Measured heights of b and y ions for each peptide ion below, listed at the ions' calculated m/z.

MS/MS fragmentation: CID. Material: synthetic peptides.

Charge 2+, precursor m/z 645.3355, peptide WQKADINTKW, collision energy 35
(205.097,66) y1 | (315.145,433) b2 | (315.156,433) b5^2 | (331.187,5) y5^2 |
(333.192,140) y2 | (424.219,7) y7^2 | (434.240,93) y3 | (443.240,67) b3 |
(479.243,89) b8^2 | (488.267,162) y8^2 | (514.277,181) b4 | (543.291,550) b9^2 |
(548.283,183) y4 | (552.296,225) y9^2 | (629.304,345) b5 | (661.367,274) y5 |
(742.388,246) b6 | (776.394,217) y6 | (847.431,603) y7 | (856.431,211) b7 |
(957.479,553) b8 | (975.526,999) y8 | (1085.574,178) b9 | (1103.584,39) y9

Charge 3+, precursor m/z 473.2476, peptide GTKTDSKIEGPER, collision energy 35
(144.089,1) b3^2 | (152.584,1) y2^2 | (159.076,27) b2 | (175.119,77) y1 |
(194.613,1) b4^2 | (201.111,9) y3^2 | (229.622,6) y4^2 | (252.127,7) b5^2 |
(287.171,44) b3 | (294.143,11) y5^2 | (295.643,3) b6^2 | (304.162,10) y2 |
(359.690,52) b7^2 | (388.219,64) b4 | (401.214,140) y3 | (480.753,138) b9^2 |
(503.246,869) b5 | (509.264,51) b10^2 | (515.762,103) y9^2 | (557.791,119) b11^2 |
(566.286,617) y10^2 | (587.278,999) y5 | (590.278,84) b6 | (622.312,72) b12^2 |
(630.333,345) y11^2 | (680.857,2) y12^2 | (700.362,507) y6 | (718.373,309) b7 |
(828.457,6) y7 | (831.457,16) b8 | (915.489,9) y8 | (960.500,4) b9 |
(1017.521,1) b10 | (1030.516,2) y9 | (1114.574,1) b11 | (1131.564,2) y10

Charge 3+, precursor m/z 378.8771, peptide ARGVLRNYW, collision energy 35
(143.087,1) b3^2 | (192.621,2) b4^2 | (205.097,158) y1 | (228.146,2) b2 |
(249.163,14) b5^2 | (285.167,4) b3 | (319.656,3) y4^2 | (327.214,42) b6^2 |
(368.160,26) y2 | (384.235,84) b4 | (454.243,3) y7^2 | (465.767,999) b8^2 |
(482.203,9) y3 | (497.319,3) b5 | (532.293,1) y8^2 | (638.305,17) y4 |
(653.421,1) b6 | (751.389,5) y5

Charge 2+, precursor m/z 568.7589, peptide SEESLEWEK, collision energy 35
(217.082,340) b2 | (276.155,41) y2 | (346.124,125) b3 | (352.684,3) y5^2 |
(396.200,1) y6^2 | (433.157,63) b4 | (460.722,37) y7^2 | (462.235,222) y3 |
(525.243,21) y8^2 | (546.241,99) b5 | (591.277,340) y4 | (675.283,95) b6 |
(704.361,139) y5 | (791.393,452) y6 | (861.362,44) b7 | (920.436,999) y7 |
(990.405,89) b8 | (1049.479,1) y8

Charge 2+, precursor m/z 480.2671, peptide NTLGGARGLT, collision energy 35
(216.098,272) b2 | (233.150,5) y2 | (259.158,1) y5^2 | (287.669,1) y6^2 |
(290.171,12) y3 | (316.180,4) y7^2 | (329.182,198) b3 | (335.685,2) b7^2 |
(364.196,9) b8^2 | (372.722,96) y8^2 | (386.203,136) b4 | (420.738,309) b9^2 |
(423.246,51) y9^2 | (443.225,25) b5 | (446.272,52) y4 | (514.262,16) b6 |
(517.309,35) y5 | (574.331,196) y6 | (631.352,999) y7 | (670.363,71) b7 |
(727.385,32) b8 | (744.436,523) y8 | (840.469,200) b9 | (845.484,4) y9

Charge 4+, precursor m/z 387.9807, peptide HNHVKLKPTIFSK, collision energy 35
(126.558,5) b2^2 | (130.394,192) b3^3 | (147.113,153) y1 | (163.417,7) b4^3 |
(191.110,57) y3^2 | (195.088,148) b3^2 | (206.115,7) b5^3 | (234.145,212) y2 |
(244.622,209) b4^2 | (247.652,57) y4^2 | (252.109,269) b2 | (274.169,23) y7^3 |
(286.508,82) b7^3 | (298.176,6) y5^2 | (308.669,159) b5^2 | (318.859,169) b8^3 |
(346.703,999) y6^2 | (352.542,239) b9^3 | (354.562,98) y9^3 | (365.211,161) b6^2 |
(389.168,43) b3 | (390.237,18) b10^3 | (410.750,50) y7^2 | (429.259,251) b7^2 |
(433.271,293) y11^3 | (439.259,215) b11^3 | (467.292,191) y8^2 | (468.270,874) b12^3 |
(471.286,394) y12^3 | (477.785,67) b8^2 | (488.236,211) b4 | (494.297,392) y4 |
(528.309,167) b9^2 | (531.340,847) y9^2 | (580.874,133) y10^2 | (584.851,154) b10^2 |
(595.345,111) y5 | (616.331,19) b5 | (649.403,95) y11^2 | (658.385,98) b11^2 |
(692.398,260) y6 | (729.415,39) b6 | (820.493,30) y7 | (857.510,13) b7 |
(933.577,18) y8 | (1055.611,1) b9

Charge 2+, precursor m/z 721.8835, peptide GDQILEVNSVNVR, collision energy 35
(274.187,108) y2 | (301.114,146) b3 | (344.690,1) y6^2 | (388.230,589) y3 |
(394.225,12) y7^2 | (414.198,224) b4 | (487.299,280) y4 | (515.288,8) y9^2 |
(527.282,385) b5 | (571.830,13) y10^2 | (574.331,439) y5 | (635.859,97) y11^2 |
(656.325,510) b6 | (688.374,999) y6 | (693.373,92) y12^2 | (755.393,601) b7 |
(787.442,822) y7 | (869.436,215) b8 | (916.485,983) y8 | (956.468,195) b9 |
(1029.569,679) y9 | (1055.537,319) b10 | (1142.653,115) y10 | (1169.580,130) b11 |
(1268.648,194) b12 | (1270.711,7) y11

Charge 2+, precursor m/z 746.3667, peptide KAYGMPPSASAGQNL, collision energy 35
(246.145,24) y2 | (363.203,27) b3 | (373.189,2) b7^2 | (374.203,7) y3 |
(420.224,14) b4 | (431.225,39) y4 | (452.223,3) b9^2 | (502.262,33) y5 |
(551.265,966) b5 | (589.294,89) y6 | (623.798,56) b13^2 | (648.317,64) b6 |
(660.331,34) y7 | (680.819,204) b14^2 | (832.402,47) b8 | (844.416,42) y9 |
(903.439,117) b9 | (941.469,999) y10 | (990.471,63) b10 | (1061.508,93) b11 |
(1072.509,19) y11 | (1118.530,24) b12 | (1129.531,59) y12 | (1246.589,89) b13 |
(1292.594,16) y13 | (1360.631,3) b14 | (1363.631,22) y14

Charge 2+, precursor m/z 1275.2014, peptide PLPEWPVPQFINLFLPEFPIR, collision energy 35
(385.256,18) y3 | (437.239,15) b4 | (532.324,61) y4 | (623.319,84) b5 |
(623.353,84) y10^2 | (661.367,11) y5 | (679.895,2) y11^2 | (720.372,11) b6 |
(753.429,14) y12^2 | (758.420,414) y6 | (817.459,14) y13^2 | (819.440,165) b7 |
(871.504,125) y7 | (915.519,29) y15^2 | (916.493,67) b8 | (964.046,67) y16^2 |
(1018.572,61) y8 | (1044.551,25) b9 | (1057.085,152) y17^2 | (1121.607,3) y18^2 |
(1131.656,33) y9 | (1170.133,999) y19^2 | (1191.620,23) b10 | (1245.699,62) y10 |
(1304.704,36) b11 | (1358.783,57) y11 | (1418.747,22) b12 | (1505.851,37) y12 |
(1531.831,24) b13 | (1633.910,3) y13 | (1678.899,40) b14 | (1730.963,545) y14 |
(1791.983,138) b15 | (1830.031,22) y15 | (1927.084,366) y16